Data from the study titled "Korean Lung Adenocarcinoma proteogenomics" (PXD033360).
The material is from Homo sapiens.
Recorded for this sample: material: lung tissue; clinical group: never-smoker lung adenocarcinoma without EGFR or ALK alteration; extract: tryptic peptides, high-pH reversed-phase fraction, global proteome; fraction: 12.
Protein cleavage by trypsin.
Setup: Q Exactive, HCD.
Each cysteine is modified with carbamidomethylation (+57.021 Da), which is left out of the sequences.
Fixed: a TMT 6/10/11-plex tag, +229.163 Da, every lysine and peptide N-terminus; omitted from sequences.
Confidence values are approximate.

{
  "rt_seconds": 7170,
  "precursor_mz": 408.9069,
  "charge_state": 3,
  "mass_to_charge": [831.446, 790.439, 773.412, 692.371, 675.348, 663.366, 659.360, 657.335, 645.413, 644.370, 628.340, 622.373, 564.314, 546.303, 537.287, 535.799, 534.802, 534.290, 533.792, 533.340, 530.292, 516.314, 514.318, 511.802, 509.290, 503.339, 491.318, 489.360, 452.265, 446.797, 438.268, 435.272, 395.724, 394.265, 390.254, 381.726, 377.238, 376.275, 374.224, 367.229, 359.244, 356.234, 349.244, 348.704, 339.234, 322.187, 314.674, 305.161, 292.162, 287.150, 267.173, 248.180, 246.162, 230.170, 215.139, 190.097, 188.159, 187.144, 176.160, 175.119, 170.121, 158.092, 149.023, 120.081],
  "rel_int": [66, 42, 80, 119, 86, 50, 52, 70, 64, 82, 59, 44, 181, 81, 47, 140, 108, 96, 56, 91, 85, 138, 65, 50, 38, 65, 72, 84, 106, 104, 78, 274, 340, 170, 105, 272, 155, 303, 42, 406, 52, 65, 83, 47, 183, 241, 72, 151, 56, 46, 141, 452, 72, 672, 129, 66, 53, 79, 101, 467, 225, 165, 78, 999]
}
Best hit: FRQELFR, high, 99%
Modifications: only the fixed ones
Molecular formula: C54[13C]4H90N15[15N]O13
Calculated mass: 1223.6978 Da
Bonds covered: 6 of 6
Source protein: Beta-Ala-His dipeptidase (CNDP1, Q96KN2)
Position in protein: 70-76
Precursor neutral mass: 1223.699 Da
Order taken from the database: none
Peak annotations: 120.081 is immonium F | 230.170 is intact tag | 175.119 is y1 | 395.724 is b4(2+) | 435.272 is y3 | 322.187 is y2 | 564.314 is y4 | 158.092 is y1-NH3 | 377.238 is b1 | 305.161 is y2-NH3 | 267.173 is b2(2+) | 516.314 is b2-NH3 | 692.371 is y5 | 452.265 is b5(2+) | 533.340 is b2 | 675.348 is y5-NH3 | 349.244 is a1 | 644.370 is b3-NH3 | 546.303 is y4-H2O | 773.412 is b4-NH3 | 831.446 is y6-NH3 | 790.439 is b4